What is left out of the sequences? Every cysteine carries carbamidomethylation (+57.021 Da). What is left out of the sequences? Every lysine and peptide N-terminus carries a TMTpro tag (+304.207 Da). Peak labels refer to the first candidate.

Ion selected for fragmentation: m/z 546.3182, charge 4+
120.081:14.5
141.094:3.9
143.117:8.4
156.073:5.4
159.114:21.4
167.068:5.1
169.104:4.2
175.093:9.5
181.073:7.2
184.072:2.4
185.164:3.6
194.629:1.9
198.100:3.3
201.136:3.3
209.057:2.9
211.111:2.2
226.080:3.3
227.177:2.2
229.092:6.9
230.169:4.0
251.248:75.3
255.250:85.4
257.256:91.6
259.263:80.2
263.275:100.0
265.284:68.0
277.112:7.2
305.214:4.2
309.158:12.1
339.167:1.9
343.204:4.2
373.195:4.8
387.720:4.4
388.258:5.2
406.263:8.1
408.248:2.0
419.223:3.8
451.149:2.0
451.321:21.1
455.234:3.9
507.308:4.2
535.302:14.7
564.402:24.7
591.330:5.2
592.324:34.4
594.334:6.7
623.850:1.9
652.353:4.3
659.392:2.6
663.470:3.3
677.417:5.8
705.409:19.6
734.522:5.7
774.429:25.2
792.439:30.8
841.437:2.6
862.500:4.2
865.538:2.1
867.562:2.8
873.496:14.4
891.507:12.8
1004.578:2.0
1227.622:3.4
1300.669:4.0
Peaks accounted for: {"451.321": "y1 +K", "564.402": "y2 +I", "663.470": "y3 +V", "865.538": "y5 +MA", "406.263": "b1 +T", "535.302": "b2 +E", "592.324": "b3 +G", "705.409": "b4 +L", "792.439": "b5 +S", "891.507": "b6 +V", "774.429": "b5-H2O", "873.496": "b6-H2O", "507.308": "a2", "677.417": "a4", "305.214": "whole tag"}
Likeliest peptide: TEGLSVLNQAMAVIK
Assignment confidence: fairly high, 90%
Mods: only the fixed ones
Formula: C84[13C]14H170N20[15N]4O28S
Precursor error: -11.5 ppm
Intensity explained: 24%
Cleavages seen: 10 of 14
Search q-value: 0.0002
Protein's organism: Cricetulus griseus
Residues the ladder does not order: L7-A10, M11-A12

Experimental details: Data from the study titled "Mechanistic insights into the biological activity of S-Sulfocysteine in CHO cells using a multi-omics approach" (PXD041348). The sample is from Cricetulus griseus. The sample: run type: fraction series; strain: CHO-K1 GS; material: cells; extract: tryptic peptides, high pH reversed-phase fraction; fraction: fraction 4. Protein digestion was performed with trypsin. Run on timsTOF Pro.